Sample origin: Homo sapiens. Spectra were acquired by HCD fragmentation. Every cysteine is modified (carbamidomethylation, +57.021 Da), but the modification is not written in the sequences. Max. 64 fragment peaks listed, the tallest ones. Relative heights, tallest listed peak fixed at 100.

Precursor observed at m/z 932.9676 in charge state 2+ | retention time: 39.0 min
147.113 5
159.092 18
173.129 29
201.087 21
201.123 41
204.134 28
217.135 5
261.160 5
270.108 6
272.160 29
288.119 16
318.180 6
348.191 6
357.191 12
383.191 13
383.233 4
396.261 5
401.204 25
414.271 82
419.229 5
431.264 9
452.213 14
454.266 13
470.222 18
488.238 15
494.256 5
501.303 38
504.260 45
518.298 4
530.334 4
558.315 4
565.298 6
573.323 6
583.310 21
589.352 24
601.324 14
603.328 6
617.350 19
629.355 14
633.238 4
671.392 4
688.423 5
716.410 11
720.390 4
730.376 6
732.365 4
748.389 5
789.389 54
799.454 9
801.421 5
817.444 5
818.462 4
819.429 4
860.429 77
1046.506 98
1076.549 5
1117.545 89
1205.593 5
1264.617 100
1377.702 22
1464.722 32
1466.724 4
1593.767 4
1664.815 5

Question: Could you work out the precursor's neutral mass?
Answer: (m/z − 1.00728) × 2 = 1863.921 Da.

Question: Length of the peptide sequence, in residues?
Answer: Length: 17 residues.

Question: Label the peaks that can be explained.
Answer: y(1) +K = 147.113, y(2) +G = 204.134, y(4) +PL = 414.271, y(5) +S = 501.303, y(6) +Q = 629.355, y(7) +C = 789.389, y(8) +A = 860.429, y(9) +W = 1046.506, y(10) +A = 1117.545, y(11) +F = 1264.617, y(12) +L = 1377.702, y(13) +S = 1464.722, y(14) +E = 1593.767, y(15) +A = 1664.815, b(2) +SL = 201.123, b(3) +A = 272.160, b(4) +E = 401.204, b(5) +S = 488.238, b(6) +L = 601.324, b(7) +F = 748.389, b(8) +A = 819.429, b(10) +WA = 1076.549, y(4)-H2O = 396.261, b(4)-H2O = 383.191, b(5)-H2O = 470.222, b(6)-H2O = 583.310, b(7)-H2O = 730.376, b(8)-H2O = 801.421, a(2) = 173.129, a(6) = 573.323, a(7) = 720.390, internal-AE = 201.087, internal-LF = 261.160, internal-AES-H2O = 270.108, internal-AES = 288.119, internal-SLF = 348.191, internal-SLFA = 419.229, W immonium = 159.092

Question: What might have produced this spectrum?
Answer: SLAESLFAWACQSPLGK [0.99]

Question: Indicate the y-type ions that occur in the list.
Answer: y1, y2, y4, y5, y6, y7, y8, y9, y10, y11, y12, y13, y14 and y15.

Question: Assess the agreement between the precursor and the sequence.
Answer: A theoretical m/z of 932.9667 puts the error at +0.9 ppm.